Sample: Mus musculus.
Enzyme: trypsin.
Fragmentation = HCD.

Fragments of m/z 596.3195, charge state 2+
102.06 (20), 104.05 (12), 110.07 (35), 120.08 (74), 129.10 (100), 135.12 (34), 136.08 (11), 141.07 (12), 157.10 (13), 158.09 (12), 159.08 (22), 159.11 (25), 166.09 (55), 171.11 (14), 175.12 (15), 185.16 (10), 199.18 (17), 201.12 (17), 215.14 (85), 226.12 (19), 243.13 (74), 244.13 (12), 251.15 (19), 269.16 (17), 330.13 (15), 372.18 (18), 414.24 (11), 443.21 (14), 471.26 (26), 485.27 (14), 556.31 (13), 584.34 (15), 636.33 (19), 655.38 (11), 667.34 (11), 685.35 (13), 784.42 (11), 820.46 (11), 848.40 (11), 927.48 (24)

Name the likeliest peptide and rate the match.
IEEALGDKAVF
Confidence: 0.99

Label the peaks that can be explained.
166.09 → y1 +F
636.33 → y6
820.46 → y8 +AL
243.13 → b2 +IE
372.18 → b3 +E
443.21 → b4 +A
556.31 → b5 +L
927.48 → b9
215.14 → a2
171.11 → LG internal
244.13 → DK internal
330.13 → EEA internal
414.24 → LGDK internal
102.06 → imm. E
120.08 → imm. F

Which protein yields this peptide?
Beta-enolase (Eno3, P21550), residues 413 to 423.

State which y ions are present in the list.
y1, y6 and y8.

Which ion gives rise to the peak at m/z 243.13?
The ion b2 gives the peak at m/z 243.13; it corresponds to the first 2 residues (IE), charge 1+.

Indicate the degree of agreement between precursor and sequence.
m/z (calc) = 596.3164; error = +5.2 ppm.